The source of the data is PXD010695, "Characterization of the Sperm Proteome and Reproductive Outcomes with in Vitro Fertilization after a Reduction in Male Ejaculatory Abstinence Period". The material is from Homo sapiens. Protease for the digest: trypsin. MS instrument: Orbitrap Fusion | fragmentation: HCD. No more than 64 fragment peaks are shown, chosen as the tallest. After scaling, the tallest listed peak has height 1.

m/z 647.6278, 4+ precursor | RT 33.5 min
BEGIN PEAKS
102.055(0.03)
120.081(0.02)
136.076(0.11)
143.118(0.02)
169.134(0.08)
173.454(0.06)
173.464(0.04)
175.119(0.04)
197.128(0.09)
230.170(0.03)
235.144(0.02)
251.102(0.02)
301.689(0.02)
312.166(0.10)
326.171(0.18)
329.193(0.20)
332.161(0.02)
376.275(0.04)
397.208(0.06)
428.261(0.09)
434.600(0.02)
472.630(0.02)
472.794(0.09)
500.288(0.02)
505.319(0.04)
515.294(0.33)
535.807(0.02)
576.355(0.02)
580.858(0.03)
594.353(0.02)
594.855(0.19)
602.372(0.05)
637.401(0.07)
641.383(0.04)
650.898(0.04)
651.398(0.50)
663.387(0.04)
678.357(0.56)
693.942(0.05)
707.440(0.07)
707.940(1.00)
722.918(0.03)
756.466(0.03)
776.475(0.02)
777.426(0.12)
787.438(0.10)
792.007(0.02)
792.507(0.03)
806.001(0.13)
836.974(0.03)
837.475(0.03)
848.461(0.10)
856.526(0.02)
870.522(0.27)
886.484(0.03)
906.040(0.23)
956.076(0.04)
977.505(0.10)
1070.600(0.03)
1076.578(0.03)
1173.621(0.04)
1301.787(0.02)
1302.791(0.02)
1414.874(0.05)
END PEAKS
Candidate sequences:
- (+229.16)-DLEK(+229.16)PFLLPVEAVYSVPGR [confident, 99%]
Formula: C116[13C]8H197N25[15N]2O32
Calculated monoisotopic mass: 2586.4827 Da
Intensity explained: 81%
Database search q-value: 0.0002
Observed mass: 2586.482 Da
Order not fixed by the main ion series: D1-K4, P5-F6, P17-G18
Assigned peaks:
BEGIN PEAKS
102.055(0.03) "Imm-E"
120.081(0.02) "Imm-F"
136.076(0.11) "Imm-Y"
143.118(0.02) "?"
169.134(0.08) "int. PV-CO"
173.454(0.06) "?"
173.464(0.04) "?"
175.119(0.04) "y1"
197.128(0.09) "int. PV"
230.170(0.03) "tag ion"
235.144(0.02) "?"
251.102(0.02) "int. YS"
301.689(0.02) "?"
312.166(0.10) "y3-NH3"
326.171(0.18) "int. PVE"
329.193(0.20) "y3"
332.161(0.02) "?"
376.275(0.04) "?"
397.208(0.06) "int. PVEA"
428.261(0.09) "y4"
434.600(0.02) "?"
472.630(0.02) "?"
472.794(0.09) "b4 2+"
500.288(0.02) "?"
505.319(0.04) "?"
515.294(0.33) "y5"
535.807(0.02) "?"
576.355(0.02) "?"
580.858(0.03) "?"
594.353(0.02) "?"
594.855(0.19) "b6 2+"
602.372(0.05) "?"
637.401(0.07) "?"
641.383(0.04) "?"
650.898(0.04) "?"
651.398(0.50) "b7 2+"
663.387(0.04) "?"
678.357(0.56) "y6"
693.942(0.05) "?"
707.440(0.07) "?"
707.940(1.00) "b8 2+"
722.918(0.03) "?"
756.466(0.03) "b9 2+"
776.475(0.02) "?"
777.426(0.12) "y7"
787.438(0.10) "?"
792.007(0.02) "?"
792.507(0.03) "?"
806.001(0.13) "b10 2+"
836.974(0.03) "?"
837.475(0.03) "?"
848.461(0.10) "y8"
856.526(0.02) "?"
870.522(0.27) "b11 2+"
886.484(0.03) "?"
906.040(0.23) "b12 2+"
956.076(0.04) "?"
977.505(0.10) "y9"
1070.600(0.03) "?"
1076.578(0.03) "y10"
1173.621(0.04) "y11"
1301.787(0.02) "b7"
1302.791(0.02) "b7 13C"
1414.874(0.05) "b8"
END PEAKS